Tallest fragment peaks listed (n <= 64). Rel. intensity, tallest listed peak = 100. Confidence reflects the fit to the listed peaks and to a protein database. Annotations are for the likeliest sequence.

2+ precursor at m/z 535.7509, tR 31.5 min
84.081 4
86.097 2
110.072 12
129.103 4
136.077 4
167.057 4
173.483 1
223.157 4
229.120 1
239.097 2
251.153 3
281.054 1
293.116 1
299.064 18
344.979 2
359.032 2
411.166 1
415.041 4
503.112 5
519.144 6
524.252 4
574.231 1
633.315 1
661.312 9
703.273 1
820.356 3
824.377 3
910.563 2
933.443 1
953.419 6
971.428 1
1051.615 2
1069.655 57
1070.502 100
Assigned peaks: 86.10 [imm. L/I] | 110.07 [imm. H] | 136.08 [imm. Y] | 223.16 [a2] | 229.12 [y2-18] | 251.15 [b2] | 524.25 [b5] | 633.32 [a6] | 661.31 [b6] | 820.36 [y7] | 824.38 [b7] | 933.44 [y8] | 953.42 [b8] | 1070.50 [parent]
Best candidate: HIGSEHYEV
Confidence: near certain, 99%
From protein: Asparagine synthetase [glutamine-hydrolyzing] (ASNS, P08243); Protein's organism: Homo sapiens; Measured neutral mass: 1069.487 Da; Order taken from the database: G3-E5

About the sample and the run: Taxon: Homo sapiens. Conditions of this sample: run type: fraction series; strain: SK-N-MC expressing HLA-A*02:01; material: cells; health: Ewing sarcoma; treatment: untreated; extract: HLA class I peptides (bb7.2 immunoprecipitation); fraction: 4. No enzymatic digestion preceded the measurement of these peptides. Run on Orbitrap Fusion.